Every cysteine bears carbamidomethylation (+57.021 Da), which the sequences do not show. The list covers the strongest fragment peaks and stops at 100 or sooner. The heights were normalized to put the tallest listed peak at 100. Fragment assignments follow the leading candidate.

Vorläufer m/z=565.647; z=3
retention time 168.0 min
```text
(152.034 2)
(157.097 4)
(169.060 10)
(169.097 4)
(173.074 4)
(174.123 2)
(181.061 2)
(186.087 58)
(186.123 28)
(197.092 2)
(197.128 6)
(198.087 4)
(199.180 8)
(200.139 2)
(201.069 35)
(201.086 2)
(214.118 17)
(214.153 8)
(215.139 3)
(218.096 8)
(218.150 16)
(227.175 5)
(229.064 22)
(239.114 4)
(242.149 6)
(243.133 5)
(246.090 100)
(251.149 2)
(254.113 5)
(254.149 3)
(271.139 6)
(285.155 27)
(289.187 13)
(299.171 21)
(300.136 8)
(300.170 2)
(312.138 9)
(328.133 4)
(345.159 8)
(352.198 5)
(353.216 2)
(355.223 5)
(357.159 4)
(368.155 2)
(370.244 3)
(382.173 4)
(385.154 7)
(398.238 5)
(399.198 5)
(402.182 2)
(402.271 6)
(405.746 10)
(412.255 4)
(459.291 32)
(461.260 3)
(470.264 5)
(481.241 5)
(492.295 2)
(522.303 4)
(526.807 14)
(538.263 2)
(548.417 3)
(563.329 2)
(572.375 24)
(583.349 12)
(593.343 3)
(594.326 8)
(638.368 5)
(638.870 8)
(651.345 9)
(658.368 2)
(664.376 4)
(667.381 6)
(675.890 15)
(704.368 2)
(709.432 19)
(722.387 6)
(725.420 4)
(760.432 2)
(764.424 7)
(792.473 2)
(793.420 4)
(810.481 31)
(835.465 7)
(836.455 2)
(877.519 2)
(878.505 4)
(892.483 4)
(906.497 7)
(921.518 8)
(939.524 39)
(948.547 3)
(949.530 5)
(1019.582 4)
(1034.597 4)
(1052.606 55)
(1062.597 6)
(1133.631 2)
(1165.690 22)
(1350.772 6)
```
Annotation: 218.15 [y2 +AK], 289.19 [y3 +A], 402.27 [y4 +L], 459.29 [y5 +G], 572.38 [y6 +L], 709.43 [y7 +H], 355.22 [y7^2+], 810.48 [y8 +T], 405.75 [y8^2+], 939.52 [y9 +E], 470.26 [y9^2+], 1052.61 [y10 +L], 526.81 [y10^2+], 1165.69 [y11 +I], 583.35 [y11^2+], 1350.77 [y13 +GQ], 675.89 [y13^2+], 725.42 [y14^2+ +V], 246.09 [b2 +MN], 345.16 [b3 +V], 402.18 [b4 +G], 200.14 [y2-H2O], 792.47 [y8-H2O], 921.52 [y9-H2O], 461.26 [y9-H2O^2+], 1034.60 [y10-H2O], 638.37 [y12-H2O^2+], 638.87 [y12-NH3^2+], 667.38 [y13-NH3^2+], 229.06 [b2-NH3], 328.13 [b3-NH3], 385.15 [b4-NH3], 218.10 [a2], 157.10 [int. VG], 186.09 [int. GQ], 186.12 [int. NV-CO], 199.18 [int. IL-CO], 214.12 [int. NV], 214.15 [int. QI-CO], 215.14 [int. LE-CO], 227.18 [int. IL], 239.11 [int. TH], 242.15 [int. QI], 243.13 [int. LE], 251.15 [int. HL], 271.14 [int. NVG], 285.16 [int. VGQ], 299.17 [int. GQI], 352.20 [int. THL], 368.16 [int. ETH], 398.24 [int. VGQI], 399.20 [int. NVGQ], 412.26 [int. GQIL], 481.24 [int. LETH]
What it could be:
* MNVGQILETHLGLAAK	very strong
Mods: none
Intensity explained: 77%
Bonds covered: 13 of 15
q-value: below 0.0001
Source protein: DNA-directed RNA polymerase subunit beta (rpoB, Q51561)
Residues: 1124-1139
Species: Pseudomonas aeruginosa

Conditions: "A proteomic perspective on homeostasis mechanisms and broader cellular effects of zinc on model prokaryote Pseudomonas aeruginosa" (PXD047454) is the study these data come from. organism=Pseudomonas aeruginosa PAO1. Proteomic study of how zinc availability affects Pseudomonas aeruginosa, comparing cultures grown in M9 minimal medium with or without 14.2 µM added Zn2+. Strain MPAO1 and a cntM knockout unable to make the zinc-complexing metabolite pseudopaline were used, with biological triplicates analysed by both DDA and DIA. Experimental condition: material: cells; medium: M9 minimal medium; time: 16 h (mid-log phase). Enzyme: trypsin. The instrument was Q Exactive.